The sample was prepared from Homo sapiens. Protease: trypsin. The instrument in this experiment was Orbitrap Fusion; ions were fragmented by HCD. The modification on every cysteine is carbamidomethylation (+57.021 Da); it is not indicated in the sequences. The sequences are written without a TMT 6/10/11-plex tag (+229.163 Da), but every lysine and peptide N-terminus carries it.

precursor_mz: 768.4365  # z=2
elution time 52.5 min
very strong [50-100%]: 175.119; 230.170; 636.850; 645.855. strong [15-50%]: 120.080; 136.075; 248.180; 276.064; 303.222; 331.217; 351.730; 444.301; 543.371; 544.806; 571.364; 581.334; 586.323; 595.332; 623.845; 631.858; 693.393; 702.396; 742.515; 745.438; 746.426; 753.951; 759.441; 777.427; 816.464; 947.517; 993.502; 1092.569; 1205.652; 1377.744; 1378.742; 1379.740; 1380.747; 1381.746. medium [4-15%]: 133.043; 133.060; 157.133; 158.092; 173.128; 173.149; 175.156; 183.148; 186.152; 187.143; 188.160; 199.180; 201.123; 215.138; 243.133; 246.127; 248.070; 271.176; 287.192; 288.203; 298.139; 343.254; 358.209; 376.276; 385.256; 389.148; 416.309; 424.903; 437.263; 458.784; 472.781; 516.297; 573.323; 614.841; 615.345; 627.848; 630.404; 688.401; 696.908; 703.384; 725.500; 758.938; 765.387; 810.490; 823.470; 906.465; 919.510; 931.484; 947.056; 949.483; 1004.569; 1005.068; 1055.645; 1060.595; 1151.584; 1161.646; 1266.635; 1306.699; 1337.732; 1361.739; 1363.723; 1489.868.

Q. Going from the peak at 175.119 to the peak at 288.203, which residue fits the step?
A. The spacing of 113.084 matches leucine or isoleucine (L/I), whose residue mass is 113.084.

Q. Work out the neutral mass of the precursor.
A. The value is 1534.858 Da, the product of (m/z − 1.00728) and 2.

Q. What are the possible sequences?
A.
#1 TLVSEGMLTSLR	high, 99%

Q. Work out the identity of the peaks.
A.
158.092: y1-17
175.119: y1
230.170: tag ion
271.176: y2-17
288.203: y2
303.222: a1
331.217: b1
358.209: y3-17
416.309: a2
444.301: b2
543.371: b3
630.404: b4
702.396: y6-18
703.384: y6-17
759.441: b5
777.427: y7
816.464: b6
906.465: y8
993.502: y9
1060.595: b8
1092.569: y10
1161.646: b9
1205.652: y11

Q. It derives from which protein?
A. HMG box transcription factor BBX (BBX, Q8WY36), residues 622 to 633.

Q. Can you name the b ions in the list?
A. b1, b2, b3, b4, b5, b6, b8 and b9.